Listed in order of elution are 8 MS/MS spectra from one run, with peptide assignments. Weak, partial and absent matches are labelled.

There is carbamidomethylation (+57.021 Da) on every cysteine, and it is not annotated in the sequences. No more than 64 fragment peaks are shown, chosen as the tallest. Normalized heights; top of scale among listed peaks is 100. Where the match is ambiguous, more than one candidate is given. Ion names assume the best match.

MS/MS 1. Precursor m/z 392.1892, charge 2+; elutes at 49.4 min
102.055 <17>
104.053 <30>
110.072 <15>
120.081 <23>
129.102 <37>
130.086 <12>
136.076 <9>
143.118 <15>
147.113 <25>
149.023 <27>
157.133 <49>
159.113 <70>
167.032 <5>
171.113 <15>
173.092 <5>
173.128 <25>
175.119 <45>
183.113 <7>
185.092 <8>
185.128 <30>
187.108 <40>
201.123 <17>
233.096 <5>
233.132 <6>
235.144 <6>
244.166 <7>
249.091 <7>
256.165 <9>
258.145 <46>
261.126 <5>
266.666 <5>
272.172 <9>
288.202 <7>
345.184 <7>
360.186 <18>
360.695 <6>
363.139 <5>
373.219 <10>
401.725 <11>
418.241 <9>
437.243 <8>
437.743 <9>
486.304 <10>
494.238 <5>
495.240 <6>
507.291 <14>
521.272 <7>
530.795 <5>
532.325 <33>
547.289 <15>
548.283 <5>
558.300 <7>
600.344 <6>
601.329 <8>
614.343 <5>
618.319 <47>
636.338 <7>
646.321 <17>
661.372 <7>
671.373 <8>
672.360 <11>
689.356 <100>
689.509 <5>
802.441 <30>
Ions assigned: none made
Likeliest peptide: unknown

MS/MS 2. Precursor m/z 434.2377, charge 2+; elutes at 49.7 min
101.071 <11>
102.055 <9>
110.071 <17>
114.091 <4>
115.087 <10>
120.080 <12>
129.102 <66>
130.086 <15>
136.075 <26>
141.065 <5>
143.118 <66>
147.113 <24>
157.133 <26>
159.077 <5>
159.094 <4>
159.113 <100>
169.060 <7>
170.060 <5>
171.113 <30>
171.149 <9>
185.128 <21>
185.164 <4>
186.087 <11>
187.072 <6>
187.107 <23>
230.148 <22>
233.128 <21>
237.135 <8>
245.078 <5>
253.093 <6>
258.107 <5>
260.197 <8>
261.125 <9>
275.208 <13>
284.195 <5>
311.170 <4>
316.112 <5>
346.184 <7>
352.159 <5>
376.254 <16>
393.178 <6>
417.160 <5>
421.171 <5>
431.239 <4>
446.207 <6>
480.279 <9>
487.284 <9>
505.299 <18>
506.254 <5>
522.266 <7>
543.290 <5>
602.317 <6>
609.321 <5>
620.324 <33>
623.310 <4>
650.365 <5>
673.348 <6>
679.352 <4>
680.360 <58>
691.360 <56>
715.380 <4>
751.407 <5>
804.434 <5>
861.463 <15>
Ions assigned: 147.11 y1, 260.20 y2, 480.28 y4, 609.32 y5, 680.36 y6, 187.11 b2, 129.10 y1-H2O, 130.09 y1-NH3, 159.11 a2, 230.15 a3, 258.11 int AEG, 421.17 int AEGY, 102.06 imm(E), 136.08 imm(Y)
Likeliest peptide: SVAEGYLK with an M+1 precursor, 0.85
Probable co-eluting peptide: IAVVHDKTPYGQGLADETKK [z=5] - 185.13 b2, 275.21 y2, 284.20 b3, 376.25 y3, 505.30 y4, 620.32 y5, 691.36 y6, 861.46 y8

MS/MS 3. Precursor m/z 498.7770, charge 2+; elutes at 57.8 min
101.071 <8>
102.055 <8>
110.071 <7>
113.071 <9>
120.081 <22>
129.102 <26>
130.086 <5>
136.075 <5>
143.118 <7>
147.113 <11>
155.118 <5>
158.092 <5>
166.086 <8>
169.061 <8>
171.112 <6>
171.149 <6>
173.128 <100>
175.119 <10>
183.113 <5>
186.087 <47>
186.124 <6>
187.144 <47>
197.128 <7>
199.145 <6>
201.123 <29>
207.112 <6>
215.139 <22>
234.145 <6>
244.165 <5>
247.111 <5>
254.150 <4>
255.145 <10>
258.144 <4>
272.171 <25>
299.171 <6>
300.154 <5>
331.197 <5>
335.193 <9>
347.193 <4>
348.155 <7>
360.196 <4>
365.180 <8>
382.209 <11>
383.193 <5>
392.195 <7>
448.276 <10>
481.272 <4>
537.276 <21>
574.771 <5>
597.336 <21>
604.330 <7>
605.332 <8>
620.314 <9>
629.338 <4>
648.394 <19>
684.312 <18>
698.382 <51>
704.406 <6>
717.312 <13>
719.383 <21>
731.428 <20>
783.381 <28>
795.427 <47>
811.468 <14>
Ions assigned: none made
Likeliest peptide: no reliable match

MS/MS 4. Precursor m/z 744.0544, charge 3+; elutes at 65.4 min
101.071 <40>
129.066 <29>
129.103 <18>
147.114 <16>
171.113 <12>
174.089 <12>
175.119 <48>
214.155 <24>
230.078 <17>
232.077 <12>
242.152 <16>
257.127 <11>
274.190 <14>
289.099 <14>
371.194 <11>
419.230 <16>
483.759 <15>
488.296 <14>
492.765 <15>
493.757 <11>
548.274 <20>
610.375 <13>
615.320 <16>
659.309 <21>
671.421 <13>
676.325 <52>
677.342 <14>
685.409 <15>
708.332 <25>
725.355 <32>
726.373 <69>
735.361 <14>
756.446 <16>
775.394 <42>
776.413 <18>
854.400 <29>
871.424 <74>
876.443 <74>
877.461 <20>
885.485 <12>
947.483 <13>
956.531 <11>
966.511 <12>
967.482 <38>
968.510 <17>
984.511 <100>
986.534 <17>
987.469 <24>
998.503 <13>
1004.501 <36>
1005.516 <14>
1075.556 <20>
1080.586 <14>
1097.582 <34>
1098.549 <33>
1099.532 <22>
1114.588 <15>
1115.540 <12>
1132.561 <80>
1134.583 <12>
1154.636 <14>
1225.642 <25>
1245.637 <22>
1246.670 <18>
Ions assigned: none made
Likeliest peptide: no confident match

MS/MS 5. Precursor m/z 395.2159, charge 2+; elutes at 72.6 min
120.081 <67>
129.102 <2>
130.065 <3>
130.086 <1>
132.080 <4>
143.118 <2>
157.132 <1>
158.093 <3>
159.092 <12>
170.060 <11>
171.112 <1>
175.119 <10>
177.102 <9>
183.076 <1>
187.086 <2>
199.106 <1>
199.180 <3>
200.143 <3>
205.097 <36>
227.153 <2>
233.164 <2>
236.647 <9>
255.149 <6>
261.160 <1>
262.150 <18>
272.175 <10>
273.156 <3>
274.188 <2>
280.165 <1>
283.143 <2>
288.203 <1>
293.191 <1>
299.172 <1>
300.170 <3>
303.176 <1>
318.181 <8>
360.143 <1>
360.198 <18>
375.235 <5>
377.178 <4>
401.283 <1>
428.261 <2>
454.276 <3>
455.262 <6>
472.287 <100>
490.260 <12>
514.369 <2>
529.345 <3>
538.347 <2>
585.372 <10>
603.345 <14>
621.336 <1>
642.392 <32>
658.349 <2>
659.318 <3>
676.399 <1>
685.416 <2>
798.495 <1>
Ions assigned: 490.26 y5, 603.35 y6, 300.17 b2, 129.10 y1-H2O, 130.09 y1-NH3, 272.18 a2, 159.09 imm(W)
Likeliest peptide: WLATGNK, 0.85

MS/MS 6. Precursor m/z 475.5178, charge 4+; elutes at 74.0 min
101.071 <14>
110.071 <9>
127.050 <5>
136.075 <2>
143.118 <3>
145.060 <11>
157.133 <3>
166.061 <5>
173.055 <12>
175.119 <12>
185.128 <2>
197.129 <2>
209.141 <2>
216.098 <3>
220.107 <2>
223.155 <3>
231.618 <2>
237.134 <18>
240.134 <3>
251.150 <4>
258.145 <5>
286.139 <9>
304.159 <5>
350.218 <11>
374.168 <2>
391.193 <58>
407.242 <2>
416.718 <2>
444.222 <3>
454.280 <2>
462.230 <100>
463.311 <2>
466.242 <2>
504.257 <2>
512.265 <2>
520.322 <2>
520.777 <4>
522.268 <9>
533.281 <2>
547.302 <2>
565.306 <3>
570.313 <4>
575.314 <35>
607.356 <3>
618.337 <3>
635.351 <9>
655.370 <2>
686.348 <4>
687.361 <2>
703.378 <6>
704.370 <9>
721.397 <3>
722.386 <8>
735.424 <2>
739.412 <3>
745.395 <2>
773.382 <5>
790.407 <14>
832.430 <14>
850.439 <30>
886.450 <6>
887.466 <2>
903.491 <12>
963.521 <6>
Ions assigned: 175.12 y1, 607.36 y10²⁺, 722.39 y12²⁺, 185.13 b2, 886.45 b9, 157.13 a2, 110.07 imm(H)
Likeliest peptide: IAASLDDSIVVHRTFVR, 0.55
Probable co-eluting peptide: DGLVHISQLASER [z=3] - 173.06 b2, 286.14 b3, 304.16 y2, 391.19 y3, 462.23 y4, 522.27 b5, 575.31 y5, 635.35 b6, 790.41 y7, 850.44 b8, 903.49 y8, 963.52 b9

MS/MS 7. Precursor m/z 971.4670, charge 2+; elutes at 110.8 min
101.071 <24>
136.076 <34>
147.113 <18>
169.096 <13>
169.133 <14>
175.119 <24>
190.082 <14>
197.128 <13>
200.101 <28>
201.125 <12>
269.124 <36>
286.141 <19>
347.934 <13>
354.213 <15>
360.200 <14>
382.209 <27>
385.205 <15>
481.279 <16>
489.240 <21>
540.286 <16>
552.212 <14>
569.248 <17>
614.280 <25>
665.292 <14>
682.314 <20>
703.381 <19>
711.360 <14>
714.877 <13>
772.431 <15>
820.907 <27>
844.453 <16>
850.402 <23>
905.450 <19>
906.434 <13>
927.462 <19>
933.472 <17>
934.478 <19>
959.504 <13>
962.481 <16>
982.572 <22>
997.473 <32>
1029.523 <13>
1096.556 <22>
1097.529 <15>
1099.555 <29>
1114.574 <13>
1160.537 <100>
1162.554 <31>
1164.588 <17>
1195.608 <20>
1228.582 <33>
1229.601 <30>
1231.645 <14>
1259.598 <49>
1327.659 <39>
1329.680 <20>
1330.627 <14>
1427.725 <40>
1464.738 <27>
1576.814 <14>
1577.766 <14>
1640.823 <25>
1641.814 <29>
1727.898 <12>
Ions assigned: none made
Likeliest peptide: unassigned

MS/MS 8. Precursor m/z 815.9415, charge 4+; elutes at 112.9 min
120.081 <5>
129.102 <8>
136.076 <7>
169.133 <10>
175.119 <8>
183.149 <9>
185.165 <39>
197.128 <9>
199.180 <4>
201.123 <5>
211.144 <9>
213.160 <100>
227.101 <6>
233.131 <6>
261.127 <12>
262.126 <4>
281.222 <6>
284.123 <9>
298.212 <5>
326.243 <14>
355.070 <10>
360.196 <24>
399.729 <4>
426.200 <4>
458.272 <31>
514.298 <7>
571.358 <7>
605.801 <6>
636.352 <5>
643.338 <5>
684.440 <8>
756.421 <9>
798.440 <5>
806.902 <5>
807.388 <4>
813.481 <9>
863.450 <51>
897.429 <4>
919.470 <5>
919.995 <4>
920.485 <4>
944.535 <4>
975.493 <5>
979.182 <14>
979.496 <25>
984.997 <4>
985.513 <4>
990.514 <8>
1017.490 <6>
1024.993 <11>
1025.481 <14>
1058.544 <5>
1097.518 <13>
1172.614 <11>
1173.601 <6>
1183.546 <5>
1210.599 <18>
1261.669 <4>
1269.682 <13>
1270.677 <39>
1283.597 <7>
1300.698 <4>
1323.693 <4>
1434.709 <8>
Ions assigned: 175.12 y1, 458.27 y4, 571.36 y5, 684.44 y6, 813.48 y7, 1172.61 y10, 1300.70 y11, 863.45 y15²⁺, 920.00 y16²⁺, 213.16 b2, 326.24 b3, 185.17 a2, 169.13 int PV-CO, 183.15 int IP-CO, 197.13 int PV, 211.14 int IP, 227.10 int PE, 426.20 int PDNV
Likeliest peptide: VLIPEENAKDLAEIPDNVKNNMEIIPVSR, 0.90

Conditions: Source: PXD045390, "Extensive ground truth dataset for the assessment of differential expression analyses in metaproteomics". Digestion of the proteins employed trypsin. Instrument and fragmentation method: Orbitrap Exploris 480, HCD.